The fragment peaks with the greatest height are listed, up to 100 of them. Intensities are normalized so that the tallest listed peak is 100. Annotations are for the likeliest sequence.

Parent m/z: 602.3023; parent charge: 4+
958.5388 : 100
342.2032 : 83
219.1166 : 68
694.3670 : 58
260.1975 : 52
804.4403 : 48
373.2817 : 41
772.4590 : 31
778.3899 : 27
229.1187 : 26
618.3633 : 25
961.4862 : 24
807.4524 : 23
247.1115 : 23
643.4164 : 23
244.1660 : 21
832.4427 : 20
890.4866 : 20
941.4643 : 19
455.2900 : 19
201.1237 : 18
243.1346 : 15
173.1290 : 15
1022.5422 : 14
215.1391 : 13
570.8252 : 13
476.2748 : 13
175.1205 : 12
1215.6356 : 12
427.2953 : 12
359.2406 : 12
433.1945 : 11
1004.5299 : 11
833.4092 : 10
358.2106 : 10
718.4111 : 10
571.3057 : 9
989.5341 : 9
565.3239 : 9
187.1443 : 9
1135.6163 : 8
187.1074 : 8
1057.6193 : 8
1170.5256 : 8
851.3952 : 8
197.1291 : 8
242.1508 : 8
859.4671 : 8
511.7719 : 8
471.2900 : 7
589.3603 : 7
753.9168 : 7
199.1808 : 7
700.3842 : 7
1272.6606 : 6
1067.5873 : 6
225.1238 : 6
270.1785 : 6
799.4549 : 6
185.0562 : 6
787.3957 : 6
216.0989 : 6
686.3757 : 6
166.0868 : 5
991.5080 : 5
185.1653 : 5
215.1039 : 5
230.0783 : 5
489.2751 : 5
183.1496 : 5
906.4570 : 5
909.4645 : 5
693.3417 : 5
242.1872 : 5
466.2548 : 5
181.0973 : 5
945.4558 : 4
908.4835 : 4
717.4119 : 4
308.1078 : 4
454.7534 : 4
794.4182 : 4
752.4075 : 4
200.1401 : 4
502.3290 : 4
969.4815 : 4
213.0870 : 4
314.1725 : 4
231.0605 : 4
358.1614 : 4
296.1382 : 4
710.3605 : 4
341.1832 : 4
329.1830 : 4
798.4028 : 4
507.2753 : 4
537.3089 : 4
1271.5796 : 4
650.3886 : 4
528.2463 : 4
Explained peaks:
* 244.17 = y2
* 329.18 = ITN internal
* 341.18 = y3-NH3
* 342.20 = VEI internal
* 358.21 = y3
* 454.75 = b8++
* 466.25 = b4
* 471.29 = y4
* 511.77 = b9++
* 528.25 = y8++
* 565.32 = b5
* 618.36 = y5
* 694.37 = b6
* 778.39 = y6
* 807.45 = b7
* 890.49 = b8-H2O
* 941.46 = y7
* 1004.53 = b9-H2O
* 1022.54 = b9
* 1135.62 = b10
* 1170.53 = y9
* 1271.58 = y10
Call: RHATVEITNLTN(deam)NYC(cam)FLNPK - low; RHATVEITNLTNN(deam)YC(cam)FLNPK - low
Same sequence; the site is what is uncertain.
Taxon: Danio rerio; Measured neutral mass: 2405.180 Da

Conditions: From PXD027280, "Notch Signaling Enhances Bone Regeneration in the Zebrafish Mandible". organism=Danio rerio. Conditions of this sample: material: regenerating mandible tissue. Proteins were subjected to digestion with trypsin. What were the spectra measured on? Q Exactive HF. Peaks come from MaxQuant's processed lists, in which most multiply charged fragments are given as 1+.